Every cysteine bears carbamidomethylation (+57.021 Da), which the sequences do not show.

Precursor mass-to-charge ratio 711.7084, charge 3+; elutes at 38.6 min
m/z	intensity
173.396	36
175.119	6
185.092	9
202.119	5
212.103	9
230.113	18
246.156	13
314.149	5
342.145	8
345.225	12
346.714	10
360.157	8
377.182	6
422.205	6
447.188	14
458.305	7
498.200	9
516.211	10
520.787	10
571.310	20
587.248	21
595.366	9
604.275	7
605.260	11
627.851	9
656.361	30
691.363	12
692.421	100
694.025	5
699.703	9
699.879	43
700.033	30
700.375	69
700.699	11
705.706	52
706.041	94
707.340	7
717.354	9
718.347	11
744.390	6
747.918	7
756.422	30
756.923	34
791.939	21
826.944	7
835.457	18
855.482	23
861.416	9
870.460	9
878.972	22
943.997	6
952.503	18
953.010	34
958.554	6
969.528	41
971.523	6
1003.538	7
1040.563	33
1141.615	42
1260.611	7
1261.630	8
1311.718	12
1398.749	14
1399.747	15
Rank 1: QTFSSALSGLTANYPHLVAR, 99%
Monoisotopic mass: 2132.1015 Da
Precursor mass error: +0.9 ppm
Share of listed intensity explained: 83%
Bonds covered: 18 of 19
Source protein: PBP domain-containing protein (FEAC_05050, A0A0D8FYS0)
Species: Ferrimicrobium acidiphilum
Marked peaks: 175.119 (y1) | 202.119 (a2) | 212.103 (b2-H2O) | 230.113 (b2) | 246.156 (y2) | 345.225 (y3) | 346.714 (y6++) | 360.157 (b3-NH3) | 377.182 (b3) | 447.188 (b4-NH3) | 458.305 (y4) | 520.787 (y9++) | 571.310 (y10++) | 595.366 (y5) | 604.275 (b6-H2O) | 605.260 (b6-NH3) | 627.851 (y11++) | 656.361 (y12++) | 691.363 (y13-NH3++) | 692.421 (y6) | 699.879 (y13++) | 700.375 (y13++ isotope) | 705.706 (precursor-H2O+++) | 706.041 (precursor-H2O+++ isotope) | 717.354 (b7-H2O) | 718.347 (b7-NH3) | 756.422 (y14++) | 756.923 (y14++ isotope) | 791.939 (y15++) | 826.944 (y16-NH3++) | 835.457 (y16++) | 855.482 (y7) | 861.416 (b9-H2O) | 870.460 (y17-NH3++) | 878.972 (y17++) | 943.997 (y18-NH3++) | 952.503 (y18++) | 953.010 (y18++ isotope) | 969.528 (y8) | 1040.563 (y9) | 1141.615 (y10) | 1260.611 (b13-H2O) | 1311.718 (y12) | 1398.749 (y13) | 1399.747 (y13 isotope)

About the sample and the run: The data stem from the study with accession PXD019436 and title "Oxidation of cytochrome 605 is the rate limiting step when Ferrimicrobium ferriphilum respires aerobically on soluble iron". The sample was prepared from Ferrimicrobium acidiphilum DSM 19497. Sample conditions: run type: fraction series; strain: DSM 19497; material: cells; fraction: basic reverse phase fraction 04. Proteolytic enzyme: trypsin. These are HCD spectra acquired on Orbitrap Fusion.